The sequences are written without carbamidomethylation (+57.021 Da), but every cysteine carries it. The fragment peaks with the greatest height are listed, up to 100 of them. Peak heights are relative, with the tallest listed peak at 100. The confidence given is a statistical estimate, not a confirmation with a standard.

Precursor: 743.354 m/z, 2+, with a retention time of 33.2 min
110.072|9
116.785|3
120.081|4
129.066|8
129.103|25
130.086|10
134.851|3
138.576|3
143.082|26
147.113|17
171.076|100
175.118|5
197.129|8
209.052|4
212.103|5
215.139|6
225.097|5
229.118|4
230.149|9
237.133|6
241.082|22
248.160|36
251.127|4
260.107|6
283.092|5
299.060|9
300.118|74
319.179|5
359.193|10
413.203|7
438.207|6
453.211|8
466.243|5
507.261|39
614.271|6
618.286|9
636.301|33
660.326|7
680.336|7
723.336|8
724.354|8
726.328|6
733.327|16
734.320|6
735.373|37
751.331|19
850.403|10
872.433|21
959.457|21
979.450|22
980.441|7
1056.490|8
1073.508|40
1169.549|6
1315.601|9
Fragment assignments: 171.076 is b1; 300.118 is b2; 1073.508 is y9; 507.261 is y4; 735.373 is y6; 248.160 is y2; 636.301 is y5; 143.082 is a1; 129.103 is y1-H2O; 979.450 is b8; 959.457 is y8; 872.433 is y7; 751.331 is b6; 147.113 is y1; 733.327 is b6-H2O; 359.193 is y3-NH3; 850.403 is b7; 130.086 is y1-NH3; 618.286 is y5-H2O; 230.149 is y2-H2O; 110.072 is imm H; 1056.490 is y9-NH3; 453.211 is internal-SHVE; 413.203 is b3; 438.207 is internal-NSHV; 614.271 is b5; 260.107 is internal-MQ; 1169.549 is y10-NH3; 237.133 is internal-HV; 734.320 is b6-NH3; 283.092 is b2-NH3; 225.097 is internal-SH; 229.118 is internal-VE
Best match: [+42.0106]-QEINSHVEMQTK
Posterior probability: 99%
PTMs: acetylation on the N-terminus
Molecular formula: C61H100N18O23S
Calculated monoisotopic mass: 1484.6929 Da
Intensity explained: 82%
Bond coverage: 10 of 11
Taxon: Homo sapiens

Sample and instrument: Sample: Homo sapiens. Digestion enzyme: trypsin. The spectra were recorded with HCD fragmentation.